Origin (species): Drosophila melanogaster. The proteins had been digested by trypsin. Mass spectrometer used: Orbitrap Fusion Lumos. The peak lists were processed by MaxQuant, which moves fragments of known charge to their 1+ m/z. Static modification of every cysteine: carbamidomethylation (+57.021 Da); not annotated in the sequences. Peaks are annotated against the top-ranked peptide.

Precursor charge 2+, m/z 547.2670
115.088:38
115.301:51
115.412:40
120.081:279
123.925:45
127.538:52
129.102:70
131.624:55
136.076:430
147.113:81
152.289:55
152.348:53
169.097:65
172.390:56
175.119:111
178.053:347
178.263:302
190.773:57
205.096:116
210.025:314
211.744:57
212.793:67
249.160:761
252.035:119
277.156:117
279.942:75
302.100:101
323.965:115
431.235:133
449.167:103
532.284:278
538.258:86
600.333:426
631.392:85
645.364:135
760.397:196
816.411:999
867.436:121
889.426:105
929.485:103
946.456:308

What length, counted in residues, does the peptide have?
Residues: 9.

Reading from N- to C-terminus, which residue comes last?
Arginine [R].

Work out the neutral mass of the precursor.
M = (m/z − 1.00728) × 2 = 1092.519 Da.

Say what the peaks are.
y1 (175.119), y3 (431.235), y4 (532.284), y5 (645.364), y6 (760.397), y7 (889.426), y8 (946.456), b2 (205.096), b4 (449.167), prec-H2O^2 (538.258), internal GED (302.100), immonium F (120.081)

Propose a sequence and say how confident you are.
FGEDITQQR
Estimated confidence: 99%

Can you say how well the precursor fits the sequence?
The deviation from the calculated m/z of 547.2673 is -0.5 ppm.